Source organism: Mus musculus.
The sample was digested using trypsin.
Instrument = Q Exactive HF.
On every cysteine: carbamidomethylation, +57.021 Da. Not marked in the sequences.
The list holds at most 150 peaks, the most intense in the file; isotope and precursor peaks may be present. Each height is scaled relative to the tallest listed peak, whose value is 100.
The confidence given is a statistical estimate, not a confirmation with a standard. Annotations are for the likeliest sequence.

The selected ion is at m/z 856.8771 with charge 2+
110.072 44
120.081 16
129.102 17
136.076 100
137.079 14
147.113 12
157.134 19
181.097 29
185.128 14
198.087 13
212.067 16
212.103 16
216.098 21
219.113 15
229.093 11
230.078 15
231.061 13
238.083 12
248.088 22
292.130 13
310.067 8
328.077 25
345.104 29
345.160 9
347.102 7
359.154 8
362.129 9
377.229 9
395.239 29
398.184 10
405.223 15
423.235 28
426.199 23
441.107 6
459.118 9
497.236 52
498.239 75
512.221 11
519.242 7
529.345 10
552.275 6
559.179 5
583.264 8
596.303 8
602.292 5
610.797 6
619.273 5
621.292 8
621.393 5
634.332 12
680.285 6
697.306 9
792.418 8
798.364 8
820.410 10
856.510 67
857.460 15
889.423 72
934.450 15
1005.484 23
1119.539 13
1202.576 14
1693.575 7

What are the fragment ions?
y2 248.088; y3 362.129; b2 185.128; b4 423.235; b6 634.332; b7 820.410; b8 934.450; b9 1005.484; b10 1119.539; b11++ 610.797; y2-H2O 230.078; y2-NH3 231.061; y3-NH3 345.104; b4-H2O 405.223; b11-H2O 1202.576; a2 157.134; a4 395.239; a7 792.418; int(PNW) 398.184; int(PNWN) 512.221; int(PNWNA) 583.264; int(PNWNAN) 697.306; immonium H 110.072

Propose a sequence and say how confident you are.
1) AITHPNWNANTMNND - firm

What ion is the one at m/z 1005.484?
The peak at m/z 1005.484 is assigned to b9, which represents the first 9 residues (AITHPNWNA), charge 1+.